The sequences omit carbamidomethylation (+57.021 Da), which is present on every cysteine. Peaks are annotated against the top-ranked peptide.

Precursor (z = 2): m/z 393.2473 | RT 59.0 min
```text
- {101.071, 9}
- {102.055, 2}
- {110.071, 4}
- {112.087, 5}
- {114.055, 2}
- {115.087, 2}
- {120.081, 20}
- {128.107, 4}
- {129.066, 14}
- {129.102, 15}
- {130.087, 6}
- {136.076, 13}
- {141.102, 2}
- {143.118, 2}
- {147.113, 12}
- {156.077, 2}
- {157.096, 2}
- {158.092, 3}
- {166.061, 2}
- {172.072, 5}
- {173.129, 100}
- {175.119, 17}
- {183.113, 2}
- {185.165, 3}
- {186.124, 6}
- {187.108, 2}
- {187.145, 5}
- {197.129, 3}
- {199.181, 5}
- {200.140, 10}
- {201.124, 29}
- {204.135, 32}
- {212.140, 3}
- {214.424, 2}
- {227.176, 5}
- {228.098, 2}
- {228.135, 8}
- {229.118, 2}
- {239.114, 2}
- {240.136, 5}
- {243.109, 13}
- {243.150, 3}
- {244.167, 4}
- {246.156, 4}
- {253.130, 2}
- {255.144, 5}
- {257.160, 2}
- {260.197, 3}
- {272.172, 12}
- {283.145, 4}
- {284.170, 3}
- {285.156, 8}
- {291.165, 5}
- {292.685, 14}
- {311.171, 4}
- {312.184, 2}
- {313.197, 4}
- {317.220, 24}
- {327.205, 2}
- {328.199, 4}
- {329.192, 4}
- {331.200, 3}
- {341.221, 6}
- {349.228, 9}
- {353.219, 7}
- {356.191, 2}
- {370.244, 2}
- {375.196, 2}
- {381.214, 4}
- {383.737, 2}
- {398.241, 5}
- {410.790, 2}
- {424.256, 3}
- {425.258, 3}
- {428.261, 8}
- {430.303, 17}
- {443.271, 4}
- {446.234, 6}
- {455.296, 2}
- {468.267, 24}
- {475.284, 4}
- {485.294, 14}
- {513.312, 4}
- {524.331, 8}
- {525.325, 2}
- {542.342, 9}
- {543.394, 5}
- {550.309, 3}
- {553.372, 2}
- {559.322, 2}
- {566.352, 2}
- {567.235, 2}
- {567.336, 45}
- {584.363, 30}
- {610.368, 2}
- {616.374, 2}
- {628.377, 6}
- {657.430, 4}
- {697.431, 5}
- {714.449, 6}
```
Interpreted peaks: 101.071 is a2, 129.066 is b2, 129.102 is y1-H2O, 130.087 is y1-NH3, 147.113 is y1, 186.124 is y2-H2O, 187.108 is y2-NH3, 204.135 is y2, 243.109 is b3, 285.156 is internal GNI, 317.220 is y3, 328.199 is a4, 341.221 is internal NIL, 356.191 is b4, 398.241 is internal GNIL, 430.303 is y4, 657.430 is y6, 697.431 is y7-NH3, 714.449 is y7
Sequence: AGNILLGK, near certain
Molecular formula: C35H64N10O10; Monoisotopic mass: 784.4807 Da; Error: -0.8 ppm; Bond coverage: 7 of 7; Protein: Protein kinase domain-containing protein (DPMN_063150, A0A9D4CB32)

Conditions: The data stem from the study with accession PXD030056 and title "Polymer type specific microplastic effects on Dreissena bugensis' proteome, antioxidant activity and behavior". The biological material was derived from Dreissena rostriformis bugensis. Sample conditions: material: digestive gland. Protease used: trypsin. Data acquired on Q Exactive HF-X.